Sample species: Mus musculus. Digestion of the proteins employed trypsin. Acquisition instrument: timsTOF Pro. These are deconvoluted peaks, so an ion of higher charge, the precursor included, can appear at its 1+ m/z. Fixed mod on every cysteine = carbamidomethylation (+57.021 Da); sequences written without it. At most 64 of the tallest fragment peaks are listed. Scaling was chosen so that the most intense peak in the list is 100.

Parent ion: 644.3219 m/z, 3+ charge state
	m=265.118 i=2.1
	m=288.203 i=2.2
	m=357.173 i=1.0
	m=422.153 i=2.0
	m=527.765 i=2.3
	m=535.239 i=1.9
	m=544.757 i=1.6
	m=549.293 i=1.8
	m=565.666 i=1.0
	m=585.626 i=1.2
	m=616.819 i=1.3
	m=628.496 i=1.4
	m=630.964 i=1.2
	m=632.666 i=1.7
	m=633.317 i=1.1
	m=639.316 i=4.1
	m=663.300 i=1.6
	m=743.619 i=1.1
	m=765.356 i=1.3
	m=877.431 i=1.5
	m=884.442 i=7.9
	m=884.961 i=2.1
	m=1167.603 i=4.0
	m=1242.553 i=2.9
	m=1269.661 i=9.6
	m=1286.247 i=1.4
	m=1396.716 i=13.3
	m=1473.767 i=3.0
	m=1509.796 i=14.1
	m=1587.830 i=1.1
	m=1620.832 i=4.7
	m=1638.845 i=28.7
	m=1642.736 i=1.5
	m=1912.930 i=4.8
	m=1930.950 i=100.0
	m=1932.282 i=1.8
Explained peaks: 288.203 (y2 +LR), 527.765 (y9^2), 1167.603 (y10 +L), 1396.716 (y12 +QT), 1509.796 (y13 +L), 1638.845 (y14 +E), 884.442 (y15^2 +E), 422.153 (b3 +YEE), 535.239 (b4 +L), 663.300 (b5 +Q), 877.431 (b7 +TL), 1620.832 (y14-H2O), 265.118 (a2), 1930.950 (prec)
Peptide: YEELQTLAGK[+86.0368]HGDDLR (0.85)
Elemental formula: C83H131N23O30
Error: +0.3 ppm
Bonds covered: 8 of 15
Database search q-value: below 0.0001
Protein's organism: Mus musculus
Order not shown by the fragments: A8-D14, L15-R16